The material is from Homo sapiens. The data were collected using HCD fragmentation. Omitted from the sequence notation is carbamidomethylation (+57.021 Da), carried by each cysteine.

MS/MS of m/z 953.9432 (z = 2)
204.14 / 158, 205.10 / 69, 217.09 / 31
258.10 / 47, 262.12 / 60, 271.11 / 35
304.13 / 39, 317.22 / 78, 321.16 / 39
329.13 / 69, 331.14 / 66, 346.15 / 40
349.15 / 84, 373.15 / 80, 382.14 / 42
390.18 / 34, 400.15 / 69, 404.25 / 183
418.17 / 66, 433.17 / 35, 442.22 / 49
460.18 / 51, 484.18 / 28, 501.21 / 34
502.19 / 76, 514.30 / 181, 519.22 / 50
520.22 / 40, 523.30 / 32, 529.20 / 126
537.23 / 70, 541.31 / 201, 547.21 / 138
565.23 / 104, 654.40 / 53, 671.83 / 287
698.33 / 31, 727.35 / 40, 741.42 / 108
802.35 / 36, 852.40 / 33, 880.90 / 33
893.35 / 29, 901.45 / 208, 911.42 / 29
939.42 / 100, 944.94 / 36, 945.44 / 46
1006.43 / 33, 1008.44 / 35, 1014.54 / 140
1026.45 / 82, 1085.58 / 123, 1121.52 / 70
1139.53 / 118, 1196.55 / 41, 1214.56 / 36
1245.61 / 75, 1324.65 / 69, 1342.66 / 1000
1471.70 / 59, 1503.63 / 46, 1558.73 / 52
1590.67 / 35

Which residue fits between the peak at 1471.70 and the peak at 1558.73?
The gap amounts to 87.03; the matching residue is serine (S) at residue mass 87.03.

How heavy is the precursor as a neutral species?
Neutral mass = 2 × (m/z − 1.00728) = 1905.872 Da.

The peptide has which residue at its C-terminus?
Lysine (K).

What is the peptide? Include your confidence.
1. FGGSSEPCALCSLHSIGK	confident

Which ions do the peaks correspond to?
b3 (262.12) | y3 (317.22) | a4 (321.16) | PCA internal (329.13) | b4-H2O (331.14) | b4 (349.15) | y4 (404.25) | y5-H2O (523.30) | a6 (537.23) | y5 (541.31) | b6-H2O (547.21) | b6 (565.23) | y6 (654.40) | y12^2 (671.83) | y13-H2O^2 (727.35) | y7 (741.42) | b9 (893.35) | y8 (901.45) | precursor-H2O^2 (944.94) | precursor-NH3^2 (945.44) | b10 (1006.43) | y9 (1014.54) | y10 (1085.58) | y11 (1245.61) | y12-H2O (1324.65) | y12 (1342.66) | y13 (1471.70) | b14 (1503.63) | y14 (1558.73) | b15 (1590.67)